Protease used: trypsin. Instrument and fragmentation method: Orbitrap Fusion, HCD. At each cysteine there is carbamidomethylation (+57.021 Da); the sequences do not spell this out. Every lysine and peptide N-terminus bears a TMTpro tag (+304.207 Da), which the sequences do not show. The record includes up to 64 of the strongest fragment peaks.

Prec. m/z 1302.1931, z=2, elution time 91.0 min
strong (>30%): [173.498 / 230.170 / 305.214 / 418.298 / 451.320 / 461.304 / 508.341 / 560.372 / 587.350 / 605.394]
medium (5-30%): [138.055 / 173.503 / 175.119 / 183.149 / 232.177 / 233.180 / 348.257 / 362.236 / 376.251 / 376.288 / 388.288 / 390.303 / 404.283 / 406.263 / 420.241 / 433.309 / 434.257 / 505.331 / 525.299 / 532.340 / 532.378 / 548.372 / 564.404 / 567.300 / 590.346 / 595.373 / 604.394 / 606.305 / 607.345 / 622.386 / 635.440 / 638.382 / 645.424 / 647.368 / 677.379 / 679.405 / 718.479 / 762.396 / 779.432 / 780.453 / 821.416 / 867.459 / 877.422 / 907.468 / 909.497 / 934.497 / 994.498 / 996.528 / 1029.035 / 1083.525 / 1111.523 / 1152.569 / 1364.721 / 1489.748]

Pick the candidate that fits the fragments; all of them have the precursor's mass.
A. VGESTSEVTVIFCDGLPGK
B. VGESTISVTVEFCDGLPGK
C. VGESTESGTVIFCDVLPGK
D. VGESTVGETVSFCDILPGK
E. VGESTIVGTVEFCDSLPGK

VGESTESGTVIFCDVLPGK, choice C. Matches among the b and y ions: 9 for A, 8 for B, 12 for C, 8 for D and 8 for E.

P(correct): 0.99
Explained peaks: 305.214 = cleaved tag | 376.288 = a1 | 404.283 = b1 | 433.309 = a2 | 451.320 = y1 | 461.304 = b2 | 508.341 = y2 | 590.346 = b3 | 605.394 = y3 | 677.379 = b4 | 718.479 = y4 | 907.468 = b6 | 994.498 = b7 | 1152.569 = b9 | 1364.721 = b11